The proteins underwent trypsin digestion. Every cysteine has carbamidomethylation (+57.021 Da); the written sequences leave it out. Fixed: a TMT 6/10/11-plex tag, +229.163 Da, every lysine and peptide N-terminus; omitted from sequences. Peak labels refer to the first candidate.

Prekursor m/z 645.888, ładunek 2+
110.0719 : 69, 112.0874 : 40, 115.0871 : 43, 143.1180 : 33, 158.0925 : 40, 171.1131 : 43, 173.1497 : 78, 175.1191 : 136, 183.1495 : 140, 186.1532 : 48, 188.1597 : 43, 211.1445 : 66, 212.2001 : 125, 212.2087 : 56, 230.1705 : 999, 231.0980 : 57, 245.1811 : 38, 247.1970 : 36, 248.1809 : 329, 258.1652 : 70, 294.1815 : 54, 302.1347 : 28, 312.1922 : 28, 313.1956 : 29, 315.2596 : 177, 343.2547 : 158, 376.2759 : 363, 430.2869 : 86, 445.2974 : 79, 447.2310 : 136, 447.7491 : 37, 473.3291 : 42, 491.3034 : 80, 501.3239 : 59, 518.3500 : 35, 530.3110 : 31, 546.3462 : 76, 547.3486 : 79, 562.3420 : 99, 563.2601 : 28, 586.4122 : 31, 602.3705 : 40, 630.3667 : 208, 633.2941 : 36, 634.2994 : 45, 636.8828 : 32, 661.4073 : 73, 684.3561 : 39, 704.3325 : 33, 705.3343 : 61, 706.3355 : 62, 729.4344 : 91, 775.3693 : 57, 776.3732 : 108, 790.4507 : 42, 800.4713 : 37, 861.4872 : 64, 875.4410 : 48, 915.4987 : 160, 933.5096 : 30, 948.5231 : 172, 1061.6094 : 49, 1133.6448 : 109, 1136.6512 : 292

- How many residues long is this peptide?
  The peptide has 8 residues.

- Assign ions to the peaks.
  230.1705	intact tag
315.2596	a1
343.2547	b1
376.2759	y1
430.2869	b2
473.3291	a3
491.3034	y2
501.3239	b3
562.3420	y3
602.3705	a4
630.3667	b4
636.8828	p-H2O++
661.4073	y4
729.4344	b5
790.4507	y5
800.4713	b6
861.4872	y6
915.4987	b7
948.5231	y7

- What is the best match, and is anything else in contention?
  ISAEVADK
Confidence: 99%
Other candidates: -